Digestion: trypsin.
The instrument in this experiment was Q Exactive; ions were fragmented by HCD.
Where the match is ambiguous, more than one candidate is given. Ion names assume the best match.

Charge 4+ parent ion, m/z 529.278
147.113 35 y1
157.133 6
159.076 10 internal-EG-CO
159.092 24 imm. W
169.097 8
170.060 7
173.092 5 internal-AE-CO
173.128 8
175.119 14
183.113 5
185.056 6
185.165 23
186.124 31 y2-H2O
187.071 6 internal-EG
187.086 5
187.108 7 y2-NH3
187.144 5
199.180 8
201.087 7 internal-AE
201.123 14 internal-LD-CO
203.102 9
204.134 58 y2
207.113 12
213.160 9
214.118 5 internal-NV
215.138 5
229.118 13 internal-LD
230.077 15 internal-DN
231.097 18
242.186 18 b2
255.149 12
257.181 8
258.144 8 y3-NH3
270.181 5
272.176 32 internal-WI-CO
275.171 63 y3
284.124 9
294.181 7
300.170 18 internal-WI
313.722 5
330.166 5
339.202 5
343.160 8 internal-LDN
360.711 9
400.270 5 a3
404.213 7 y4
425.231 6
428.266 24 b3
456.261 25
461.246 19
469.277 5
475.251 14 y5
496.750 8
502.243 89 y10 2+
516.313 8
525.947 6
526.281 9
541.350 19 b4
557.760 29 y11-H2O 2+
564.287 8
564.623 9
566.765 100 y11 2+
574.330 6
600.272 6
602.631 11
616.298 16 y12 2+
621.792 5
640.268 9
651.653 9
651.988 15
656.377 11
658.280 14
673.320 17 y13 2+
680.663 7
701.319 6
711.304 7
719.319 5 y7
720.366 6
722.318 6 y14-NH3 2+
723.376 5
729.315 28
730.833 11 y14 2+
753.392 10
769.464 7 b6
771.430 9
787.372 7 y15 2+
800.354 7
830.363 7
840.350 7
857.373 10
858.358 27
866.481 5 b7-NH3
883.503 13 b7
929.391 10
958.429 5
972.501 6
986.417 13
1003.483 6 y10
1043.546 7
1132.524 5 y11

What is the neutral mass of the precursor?
Computed: 2113.083 Da. Method: (m/z − 1.00728) × 4.

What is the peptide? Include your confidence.
IKWILDNVEGAREDAEAGK - 99%

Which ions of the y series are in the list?
y1, y2, y3, y4, y5, y7, y10, y11, y12, y13, y14 and y15.

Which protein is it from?
Glycerol kinase (glpK, B6ER09), residues 142 to 160.

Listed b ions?
b2, b3, b4, b6 and b7.